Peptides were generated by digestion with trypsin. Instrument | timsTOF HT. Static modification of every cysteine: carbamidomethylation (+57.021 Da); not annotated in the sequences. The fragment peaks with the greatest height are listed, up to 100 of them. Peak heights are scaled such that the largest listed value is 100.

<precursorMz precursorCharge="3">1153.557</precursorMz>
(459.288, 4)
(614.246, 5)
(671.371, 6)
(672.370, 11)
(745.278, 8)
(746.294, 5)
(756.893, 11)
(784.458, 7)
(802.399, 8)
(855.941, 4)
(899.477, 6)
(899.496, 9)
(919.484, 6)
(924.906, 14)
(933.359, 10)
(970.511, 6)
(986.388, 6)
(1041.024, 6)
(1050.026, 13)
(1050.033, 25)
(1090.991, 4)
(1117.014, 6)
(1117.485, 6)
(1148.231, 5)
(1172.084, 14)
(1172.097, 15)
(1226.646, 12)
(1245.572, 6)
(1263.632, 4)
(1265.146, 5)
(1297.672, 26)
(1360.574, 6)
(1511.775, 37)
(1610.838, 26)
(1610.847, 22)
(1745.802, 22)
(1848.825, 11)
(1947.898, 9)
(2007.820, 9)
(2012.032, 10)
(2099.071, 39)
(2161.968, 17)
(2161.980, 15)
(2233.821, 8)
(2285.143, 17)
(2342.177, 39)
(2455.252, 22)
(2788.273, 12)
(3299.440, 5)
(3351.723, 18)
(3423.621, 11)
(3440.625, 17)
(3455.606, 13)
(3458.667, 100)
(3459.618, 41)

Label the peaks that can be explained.
459.288  y5
671.371  y7
784.458  y8
899.477  y9
970.511  y10
1226.646  y13
1297.672  y14
1511.775  y16
1610.838  y17
2012.032  y21
2099.071  y22
1050.033  y22²⁺
2285.143  y23
2342.177  y24
2455.252  y25
1263.632  y26²⁺
614.246  b6
745.278  b7
933.359  b9
1117.485  b11
1360.574  b13
1848.825  b18
1947.898  b19
2161.968  b21
2788.273  b28
1041.024  y22-H2O²⁺
986.388  b10-H2O

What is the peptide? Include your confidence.
SADPQDMSTALGWSTSNVVN(+0.98)VAGQAADLPDAAVAK
P(correct): 0.98

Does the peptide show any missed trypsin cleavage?
No missed cleavages.

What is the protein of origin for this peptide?
Uncharacterized protein (A0A6M4B9K2, Pseudomonas phage), residues 158 to 192.

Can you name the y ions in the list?
y5, y7, y8, y9, y10, y13, y14, y16, y17, y21, y22, y23, y24, y25 and y26.

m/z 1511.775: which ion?
The peak at m/z 1511.775 comes from y16, that is, the last 16 residues (NVAGQAADLPDAAVAK), charge 1+.